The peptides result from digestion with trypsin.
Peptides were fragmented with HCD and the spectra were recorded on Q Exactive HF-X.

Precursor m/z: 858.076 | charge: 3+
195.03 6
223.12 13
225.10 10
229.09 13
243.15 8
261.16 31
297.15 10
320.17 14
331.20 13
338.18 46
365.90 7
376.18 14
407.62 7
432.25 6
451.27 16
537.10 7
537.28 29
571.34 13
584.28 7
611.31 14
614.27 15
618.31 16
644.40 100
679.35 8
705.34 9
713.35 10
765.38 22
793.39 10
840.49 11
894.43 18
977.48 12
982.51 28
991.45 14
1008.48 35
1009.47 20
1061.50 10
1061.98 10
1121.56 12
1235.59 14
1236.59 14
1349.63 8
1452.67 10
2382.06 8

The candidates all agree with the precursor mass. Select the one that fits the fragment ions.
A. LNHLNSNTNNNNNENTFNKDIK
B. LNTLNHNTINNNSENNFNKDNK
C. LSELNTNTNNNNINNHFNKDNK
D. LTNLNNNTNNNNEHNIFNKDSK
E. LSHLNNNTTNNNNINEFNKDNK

Answer E: LSHLNNNTTNNNNINEFNKDNK.

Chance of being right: 0.99
Peak identities:
225.10: internal SH
229.09: internal NN
243.15: y2-H2O
261.16: y2
320.17: b3-H2O
338.18: b3
376.18: y3
451.27: b4
618.31: y5
679.35: b6
765.38: y6
793.39: b7
894.43: b8
977.48: b9-H2O
991.45: y8-NH3
1008.48: y8
1061.50: y18 2+
1121.56: y9
1235.59: y10
1236.59: y10 13C
1349.63: y11